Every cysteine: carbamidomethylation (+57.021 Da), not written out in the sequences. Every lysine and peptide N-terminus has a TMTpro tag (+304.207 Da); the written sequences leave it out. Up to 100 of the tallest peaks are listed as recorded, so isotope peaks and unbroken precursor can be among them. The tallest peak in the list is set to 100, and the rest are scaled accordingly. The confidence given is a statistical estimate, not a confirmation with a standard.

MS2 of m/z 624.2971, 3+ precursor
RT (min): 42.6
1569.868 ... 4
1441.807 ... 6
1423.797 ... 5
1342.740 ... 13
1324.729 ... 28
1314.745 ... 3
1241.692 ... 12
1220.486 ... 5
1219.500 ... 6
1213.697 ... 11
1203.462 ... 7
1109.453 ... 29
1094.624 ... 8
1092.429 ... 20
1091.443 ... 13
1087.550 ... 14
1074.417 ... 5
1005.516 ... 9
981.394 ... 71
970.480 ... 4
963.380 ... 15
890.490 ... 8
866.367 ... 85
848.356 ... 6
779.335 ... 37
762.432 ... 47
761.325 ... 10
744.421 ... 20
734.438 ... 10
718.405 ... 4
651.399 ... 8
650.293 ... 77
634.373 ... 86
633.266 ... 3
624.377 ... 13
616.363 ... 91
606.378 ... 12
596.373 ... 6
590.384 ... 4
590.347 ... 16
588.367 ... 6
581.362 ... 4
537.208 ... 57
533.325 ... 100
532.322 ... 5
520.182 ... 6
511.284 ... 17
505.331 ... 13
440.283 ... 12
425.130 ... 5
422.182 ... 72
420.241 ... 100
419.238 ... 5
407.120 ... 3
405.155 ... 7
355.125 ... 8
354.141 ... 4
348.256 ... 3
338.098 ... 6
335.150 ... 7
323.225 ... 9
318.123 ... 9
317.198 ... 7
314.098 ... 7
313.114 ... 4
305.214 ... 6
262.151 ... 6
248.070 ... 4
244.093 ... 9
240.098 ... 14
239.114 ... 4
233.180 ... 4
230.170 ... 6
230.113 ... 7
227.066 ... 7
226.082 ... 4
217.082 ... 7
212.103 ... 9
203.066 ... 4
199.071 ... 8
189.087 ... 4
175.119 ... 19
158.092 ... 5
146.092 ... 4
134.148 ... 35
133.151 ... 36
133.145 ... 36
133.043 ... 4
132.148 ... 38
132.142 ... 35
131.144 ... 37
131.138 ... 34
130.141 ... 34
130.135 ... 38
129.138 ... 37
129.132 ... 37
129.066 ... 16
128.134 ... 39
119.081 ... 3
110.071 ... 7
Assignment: DLTQQDSELDSCR [very strong, 99%]
Chemical formula: C68[13C]7H124N20[15N]2O31S
Calculated monoisotopic mass: 1869.8699 Da
Share of listed intensity explained: 82%
Bond coverage: 12 of 12
Source protein: Centrosomal protein 170B (Cep170b, D4A1G8)
Location: 197-209
Protein's organism: Rattus norvegicus
Measured neutral mass: 1869.869 Da
Marked peaks: reporter ion 128.134, reporter ion 129.132, reporter ion 129.138, reporter ion 130.135, reporter ion 130.141, reporter ion 131.138, reporter ion 131.144, reporter ion 132.142, reporter ion 132.148, imm(C(cam)) 133.043, reporter ion 133.145, reporter ion 133.151, reporter ion 134.148, y1-NH3 158.092, y1 175.119, internal-SE-CO 189.087, internal-SE-H2O 199.071, internal-DS 203.066, internal-TQ-H2O 212.103, internal-SE 217.082, internal-TQ 230.113, internal-QD 244.093, internal-SC 248.070, whole tag 305.214, y2-NH3 318.123, y2 335.150, y3-NH3 405.155, b1 420.241, y3 422.182, a2 505.331, y4-NH3 520.182, b2 533.325, y4 537.208, a3 606.378, b3-H2O 616.363, y5-NH3 633.266, b3 634.373, y5 650.293, a4 734.438, b4-H2O 744.421, y6-H2O 761.325, b4 762.432, y6 779.335, y7-H2O 848.356, y7 866.367, b5 890.490, y8-H2O 963.380, y8 981.394, b6 1005.516, y9-H2O 1091.443, y9-NH3 1092.429, y9 1109.453, y10-H2O 1219.500, y10-NH3 1220.486

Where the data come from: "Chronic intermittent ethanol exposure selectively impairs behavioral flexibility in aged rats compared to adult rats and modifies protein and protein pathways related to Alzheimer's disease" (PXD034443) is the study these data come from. The material is from Rattus norvegicus. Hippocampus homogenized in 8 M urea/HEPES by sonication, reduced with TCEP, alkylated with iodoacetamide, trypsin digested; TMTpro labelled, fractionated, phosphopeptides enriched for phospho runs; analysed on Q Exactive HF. The proteins underwent trypsin digestion. Tandem mass spectra were obtained on Q Exactive HF.